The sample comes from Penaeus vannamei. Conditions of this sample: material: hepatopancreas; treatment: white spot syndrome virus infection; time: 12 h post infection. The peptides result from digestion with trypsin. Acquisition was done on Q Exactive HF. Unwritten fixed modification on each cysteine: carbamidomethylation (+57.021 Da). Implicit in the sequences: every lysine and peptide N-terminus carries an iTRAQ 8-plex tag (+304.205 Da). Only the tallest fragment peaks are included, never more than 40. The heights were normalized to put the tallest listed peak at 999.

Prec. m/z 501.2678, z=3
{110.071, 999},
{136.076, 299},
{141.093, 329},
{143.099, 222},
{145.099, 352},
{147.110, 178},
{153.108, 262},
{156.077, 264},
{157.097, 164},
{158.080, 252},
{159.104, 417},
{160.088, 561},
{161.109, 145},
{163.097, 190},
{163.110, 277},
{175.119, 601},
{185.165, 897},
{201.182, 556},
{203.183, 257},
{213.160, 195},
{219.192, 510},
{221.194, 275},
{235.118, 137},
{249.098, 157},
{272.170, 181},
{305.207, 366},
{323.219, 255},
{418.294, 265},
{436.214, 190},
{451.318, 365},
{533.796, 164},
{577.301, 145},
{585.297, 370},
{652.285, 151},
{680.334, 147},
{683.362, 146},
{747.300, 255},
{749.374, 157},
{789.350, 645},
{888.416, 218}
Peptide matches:
1) REVTFESSSR [strong, 90%]
Modified residues: only the fixed ones
Chemical formula: C56[13C]7H104N19[15N]O22
Mass error: -1.6 ppm
Matched intensity: 9%
Bond coverage: 3 of 9
Species: Penaeus vannamei
Residues whose order the peaks leave open: R1-E6
Marked peaks:
175.119 → y1
436.214 → y4
533.796 → b6^2
577.301 → b7^2